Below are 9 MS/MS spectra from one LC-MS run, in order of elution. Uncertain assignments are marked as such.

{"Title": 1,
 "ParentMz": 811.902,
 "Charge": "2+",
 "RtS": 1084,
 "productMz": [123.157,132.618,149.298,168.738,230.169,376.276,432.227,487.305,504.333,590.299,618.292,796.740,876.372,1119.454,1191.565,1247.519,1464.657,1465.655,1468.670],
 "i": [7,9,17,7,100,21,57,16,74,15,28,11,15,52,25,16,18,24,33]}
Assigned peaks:
y1 376.28
y2 504.33
y8 1191.57
b2 432.23
b4 618.29
b6 876.37
b8 1119.45
b9 1247.52
y2-NH3 487.31
a4 590.30
tag ion 230.17
Peptide candidates:
1. [TMT6plex]-SDGEEEQDQK[TMT6plex], probability 0.85
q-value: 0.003 | Species: Mus musculus

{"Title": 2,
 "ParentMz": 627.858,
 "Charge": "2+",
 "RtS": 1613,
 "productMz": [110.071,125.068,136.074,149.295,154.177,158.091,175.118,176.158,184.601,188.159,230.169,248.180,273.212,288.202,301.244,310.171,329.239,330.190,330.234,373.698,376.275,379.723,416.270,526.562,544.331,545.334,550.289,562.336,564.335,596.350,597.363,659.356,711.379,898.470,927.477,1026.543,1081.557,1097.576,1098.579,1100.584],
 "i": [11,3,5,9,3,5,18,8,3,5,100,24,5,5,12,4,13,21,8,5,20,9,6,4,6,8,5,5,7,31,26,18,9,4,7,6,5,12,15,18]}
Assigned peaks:
y1 376.28
y3 596.35
y4 711.38
b1 329.24
b3 544.33
b4 659.36
a1 301.24
imm Y 136.07
tag ion 230.17
Peptide candidates:
1. [TMT6plex]-VNTDGYK[TMT6plex], probability 0.30

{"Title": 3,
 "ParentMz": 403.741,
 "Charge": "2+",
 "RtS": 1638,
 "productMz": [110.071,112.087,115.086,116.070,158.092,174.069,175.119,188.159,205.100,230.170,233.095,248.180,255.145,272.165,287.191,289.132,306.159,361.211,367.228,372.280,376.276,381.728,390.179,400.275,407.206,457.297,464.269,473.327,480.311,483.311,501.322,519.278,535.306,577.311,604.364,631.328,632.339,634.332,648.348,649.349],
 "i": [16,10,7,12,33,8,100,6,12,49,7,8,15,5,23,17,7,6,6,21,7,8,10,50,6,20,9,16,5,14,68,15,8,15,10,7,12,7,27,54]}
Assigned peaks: nothing assigned
Peptide candidates: no peptide assigned

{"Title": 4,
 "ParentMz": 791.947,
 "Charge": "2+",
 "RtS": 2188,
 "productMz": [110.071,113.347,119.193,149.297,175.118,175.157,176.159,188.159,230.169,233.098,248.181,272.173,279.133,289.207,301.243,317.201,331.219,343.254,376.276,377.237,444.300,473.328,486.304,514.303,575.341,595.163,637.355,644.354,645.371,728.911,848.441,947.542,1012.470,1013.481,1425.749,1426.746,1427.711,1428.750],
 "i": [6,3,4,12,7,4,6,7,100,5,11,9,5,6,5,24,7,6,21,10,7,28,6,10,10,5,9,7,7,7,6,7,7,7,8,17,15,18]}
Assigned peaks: nothing assigned
Peptide candidates: none found

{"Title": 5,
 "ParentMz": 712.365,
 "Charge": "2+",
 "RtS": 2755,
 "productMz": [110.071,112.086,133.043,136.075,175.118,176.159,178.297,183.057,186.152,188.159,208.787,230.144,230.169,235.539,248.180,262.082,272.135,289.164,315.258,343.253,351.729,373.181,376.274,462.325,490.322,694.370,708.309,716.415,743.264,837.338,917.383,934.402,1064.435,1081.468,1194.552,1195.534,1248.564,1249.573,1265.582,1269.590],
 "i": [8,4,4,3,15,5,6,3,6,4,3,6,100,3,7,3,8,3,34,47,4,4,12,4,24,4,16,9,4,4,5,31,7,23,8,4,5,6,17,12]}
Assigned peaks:
y1 175.12
y2 289.16
y6 708.31
y8 934.40
y9 1081.47
b1 343.25
b2 490.32
b4 716.42
y2-NH3 272.14
y3-NH3 373.18
y8-NH3 917.38
y9-NH3 1064.44
a1 315.26
a2 462.33
internal-TC[Carbamidomethyl] 262.08
imm R-NH3 112.09
imm C(cam) 133.04
tag ion 230.17
Peptide candidates:
1. [TMT6plex]-IFPEGTC[Carbamidomethyl]TNR, probability 0.90
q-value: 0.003

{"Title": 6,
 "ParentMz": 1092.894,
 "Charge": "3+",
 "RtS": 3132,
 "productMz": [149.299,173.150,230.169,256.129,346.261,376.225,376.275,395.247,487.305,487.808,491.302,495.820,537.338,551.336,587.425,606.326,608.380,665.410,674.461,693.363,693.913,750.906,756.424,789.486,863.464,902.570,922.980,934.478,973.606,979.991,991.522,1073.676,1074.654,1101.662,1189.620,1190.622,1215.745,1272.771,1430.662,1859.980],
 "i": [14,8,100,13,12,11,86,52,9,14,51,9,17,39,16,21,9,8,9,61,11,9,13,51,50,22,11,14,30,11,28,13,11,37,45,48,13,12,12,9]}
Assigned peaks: nothing assigned
Peptide candidates: none found
Part of the spectrum fits: [TMT6plex]-K[TMT6plex]SDLAQLGGGGGGGDDNEPTGAGISDDK[TMT6plex], 3+, precursor 1092.56. Ions: y1 376.28, y2 491.30, y3 606.33, b2 674.46, y4 693.36, b3 789.49, y6 863.46, b4 902.57, b5 973.61, y8 991.52, b6 1101.66, y10 1189.62

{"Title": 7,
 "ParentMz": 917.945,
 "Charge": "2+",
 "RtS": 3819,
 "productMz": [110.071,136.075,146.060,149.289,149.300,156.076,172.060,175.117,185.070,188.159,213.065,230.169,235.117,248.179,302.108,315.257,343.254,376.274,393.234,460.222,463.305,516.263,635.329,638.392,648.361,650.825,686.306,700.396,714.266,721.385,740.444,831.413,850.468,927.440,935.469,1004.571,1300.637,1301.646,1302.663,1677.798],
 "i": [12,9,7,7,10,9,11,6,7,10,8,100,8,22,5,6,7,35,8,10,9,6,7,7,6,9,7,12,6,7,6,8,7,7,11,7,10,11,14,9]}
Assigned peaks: nothing assigned
Peptide candidates: none found

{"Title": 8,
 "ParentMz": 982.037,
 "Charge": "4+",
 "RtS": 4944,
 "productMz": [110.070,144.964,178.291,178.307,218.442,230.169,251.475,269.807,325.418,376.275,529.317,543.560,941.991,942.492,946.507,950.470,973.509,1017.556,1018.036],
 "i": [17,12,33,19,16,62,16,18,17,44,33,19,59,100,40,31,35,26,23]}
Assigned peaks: nothing assigned
Peptide candidates: unidentified

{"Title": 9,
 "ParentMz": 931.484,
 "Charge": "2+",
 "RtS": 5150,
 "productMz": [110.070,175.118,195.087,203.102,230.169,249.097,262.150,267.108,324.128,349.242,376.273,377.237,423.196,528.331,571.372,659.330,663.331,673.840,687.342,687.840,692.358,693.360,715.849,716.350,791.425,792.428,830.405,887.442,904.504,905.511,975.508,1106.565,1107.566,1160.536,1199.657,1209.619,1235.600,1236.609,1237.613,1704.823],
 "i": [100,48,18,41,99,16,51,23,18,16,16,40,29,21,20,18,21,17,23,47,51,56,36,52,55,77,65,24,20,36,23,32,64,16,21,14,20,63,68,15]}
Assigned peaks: nothing assigned
Peptide candidates: none found

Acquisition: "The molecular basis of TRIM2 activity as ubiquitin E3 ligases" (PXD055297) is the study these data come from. Species listed for the study: Homo sapiens and Mus musculus. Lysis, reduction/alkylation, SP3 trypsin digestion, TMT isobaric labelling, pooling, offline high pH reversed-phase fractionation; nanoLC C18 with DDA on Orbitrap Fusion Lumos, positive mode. Experimental condition: method: TMT isobaric labelling, high pH reversed-phase fractionation, nanoLC-MS/MS DDA; fraction: fraction 11. Proteolysis was carried out with trypsin. Spectra were acquired by HCD fragmentation.